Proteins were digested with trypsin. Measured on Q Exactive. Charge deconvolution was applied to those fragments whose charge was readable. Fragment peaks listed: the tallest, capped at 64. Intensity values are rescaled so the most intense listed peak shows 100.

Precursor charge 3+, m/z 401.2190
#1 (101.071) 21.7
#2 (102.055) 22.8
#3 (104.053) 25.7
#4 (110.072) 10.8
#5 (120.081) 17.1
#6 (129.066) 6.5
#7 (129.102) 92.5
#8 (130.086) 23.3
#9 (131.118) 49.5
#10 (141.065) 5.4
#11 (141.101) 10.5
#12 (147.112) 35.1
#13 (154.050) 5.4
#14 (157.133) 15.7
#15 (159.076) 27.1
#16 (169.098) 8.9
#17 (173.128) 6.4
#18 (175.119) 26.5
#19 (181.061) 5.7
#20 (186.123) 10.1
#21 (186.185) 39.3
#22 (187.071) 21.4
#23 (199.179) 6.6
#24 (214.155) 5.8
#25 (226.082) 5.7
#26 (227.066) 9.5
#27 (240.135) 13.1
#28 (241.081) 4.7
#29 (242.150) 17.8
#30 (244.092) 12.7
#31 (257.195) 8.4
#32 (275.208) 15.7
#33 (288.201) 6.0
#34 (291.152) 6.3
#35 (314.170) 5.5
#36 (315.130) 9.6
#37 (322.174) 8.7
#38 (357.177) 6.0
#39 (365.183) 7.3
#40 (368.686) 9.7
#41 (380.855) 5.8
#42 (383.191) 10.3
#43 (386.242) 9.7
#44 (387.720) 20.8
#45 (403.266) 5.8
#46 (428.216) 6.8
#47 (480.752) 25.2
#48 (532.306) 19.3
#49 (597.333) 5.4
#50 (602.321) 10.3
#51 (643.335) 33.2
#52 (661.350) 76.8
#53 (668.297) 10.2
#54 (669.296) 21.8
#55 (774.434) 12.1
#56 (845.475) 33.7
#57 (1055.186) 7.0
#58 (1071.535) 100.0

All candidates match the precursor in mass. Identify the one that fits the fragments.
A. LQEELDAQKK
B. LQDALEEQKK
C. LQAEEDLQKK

B - LQDALEEQKK.

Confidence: 99%
Fragment ions:
immonium Q: 101.07
immonium E: 102.06
y1-H2O: 129.10
y1-NH3: 130.09
y1: 147.11
internal DA-CO: 159.08
internal DA: 187.07
a2: 214.16
b2: 242.15
internal QD: 244.09
y2-H2O: 257.20
y2: 275.21
internal ALE: 314.17
internal QDA: 315.13
y5-H2O 2+: 322.17
b3: 357.18
y3-NH3: 386.24
y6 2+: 387.72
y3: 403.27
b4: 428.22
y8 2+: 480.75
y4: 532.31
y5-H2O: 643.34
y5: 661.35
y6: 774.43
y7: 845.48
y9-NH3: 1071.54